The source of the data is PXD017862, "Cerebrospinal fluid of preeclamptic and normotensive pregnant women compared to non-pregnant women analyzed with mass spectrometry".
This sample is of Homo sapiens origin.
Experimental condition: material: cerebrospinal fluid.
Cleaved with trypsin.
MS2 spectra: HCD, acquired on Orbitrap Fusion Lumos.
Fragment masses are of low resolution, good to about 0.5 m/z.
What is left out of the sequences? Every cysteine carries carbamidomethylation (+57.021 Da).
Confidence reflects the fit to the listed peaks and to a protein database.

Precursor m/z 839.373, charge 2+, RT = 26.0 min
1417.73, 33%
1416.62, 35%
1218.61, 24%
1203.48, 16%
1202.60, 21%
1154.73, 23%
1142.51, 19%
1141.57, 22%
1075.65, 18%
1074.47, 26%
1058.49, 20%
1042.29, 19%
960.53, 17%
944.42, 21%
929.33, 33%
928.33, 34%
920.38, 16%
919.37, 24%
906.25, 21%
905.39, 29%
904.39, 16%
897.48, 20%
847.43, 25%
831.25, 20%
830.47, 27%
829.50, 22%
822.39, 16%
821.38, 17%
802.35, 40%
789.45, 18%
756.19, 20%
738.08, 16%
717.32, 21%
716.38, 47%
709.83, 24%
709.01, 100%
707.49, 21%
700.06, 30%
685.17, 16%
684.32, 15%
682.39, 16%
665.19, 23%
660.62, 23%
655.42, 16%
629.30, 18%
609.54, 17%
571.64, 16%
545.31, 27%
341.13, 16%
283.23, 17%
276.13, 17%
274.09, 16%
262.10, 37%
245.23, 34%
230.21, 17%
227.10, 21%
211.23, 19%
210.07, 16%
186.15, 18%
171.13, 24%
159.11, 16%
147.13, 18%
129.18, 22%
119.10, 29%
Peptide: TCPTCNDFHGLVQ[Deamidated]K
Assignment confidence: 0.99
Other contenders: nothing close
Mods: deamidation on Q13
Chemical formula: C70H108N20O24S2
Calculated monoisotopic mass: 1676.7287 Da
Bond coverage: 9 of 13
From protein: Protein kinase C-binding protein NELL2 (NELL2, Q99435)
Stretches of unproven order: T1-C2, P3-T4, G10-V12
Assigned peaks:
709.01	y(12)++
716.38	b(6)-H2O
262.10	b(2)
1416.62	y(12)
1417.73	y(12) 13C
700.06	y(12)-H2O++
545.31	y(5)
830.47	prec-H2O++
1218.61	y(10)
829.50	y(7)
129.18	y(1)-H2O
944.42	y(8)
1058.49	y(9)
147.13	y(1)
276.13	y(2)
341.13	b(3)-H2O
682.39	y(6)